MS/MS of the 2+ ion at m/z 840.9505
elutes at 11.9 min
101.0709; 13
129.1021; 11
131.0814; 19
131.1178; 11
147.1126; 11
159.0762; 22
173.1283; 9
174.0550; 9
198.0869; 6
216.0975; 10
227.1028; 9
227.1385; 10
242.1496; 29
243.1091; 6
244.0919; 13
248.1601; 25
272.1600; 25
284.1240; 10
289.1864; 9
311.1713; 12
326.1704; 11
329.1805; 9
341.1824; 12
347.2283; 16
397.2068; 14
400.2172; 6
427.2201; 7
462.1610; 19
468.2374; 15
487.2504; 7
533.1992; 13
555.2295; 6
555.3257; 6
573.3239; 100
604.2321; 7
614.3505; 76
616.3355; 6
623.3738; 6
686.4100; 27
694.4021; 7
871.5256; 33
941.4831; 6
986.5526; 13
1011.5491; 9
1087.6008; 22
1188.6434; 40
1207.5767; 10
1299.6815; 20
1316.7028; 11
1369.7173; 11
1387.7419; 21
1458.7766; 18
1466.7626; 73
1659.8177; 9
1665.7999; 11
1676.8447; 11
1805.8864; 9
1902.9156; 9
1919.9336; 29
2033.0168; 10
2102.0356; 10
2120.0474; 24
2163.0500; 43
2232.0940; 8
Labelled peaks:
y1	147.1126
y10	1011.5491
y13	1369.7173
y14	1466.7626
y1-H2O	129.1021
Suggested sequence: LTPPFNPNVTGPADLK 90%
Mass error: -1.1 ppm | Share of listed intensity explained: 11% | Backbone bonds with an ion: 4 of 15 | Order not shown by the fragments: L1-T2, P4-N6, P7-L15

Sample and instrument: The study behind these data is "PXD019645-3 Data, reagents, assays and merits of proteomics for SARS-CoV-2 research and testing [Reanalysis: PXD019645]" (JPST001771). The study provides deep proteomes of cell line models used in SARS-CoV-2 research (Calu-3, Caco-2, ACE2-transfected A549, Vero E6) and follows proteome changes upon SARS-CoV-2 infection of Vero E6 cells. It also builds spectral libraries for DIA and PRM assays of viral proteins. Conditions of this sample: material: cells. Protein cleavage by trypsin. Instrument | Orbitrap Fusion Lumos.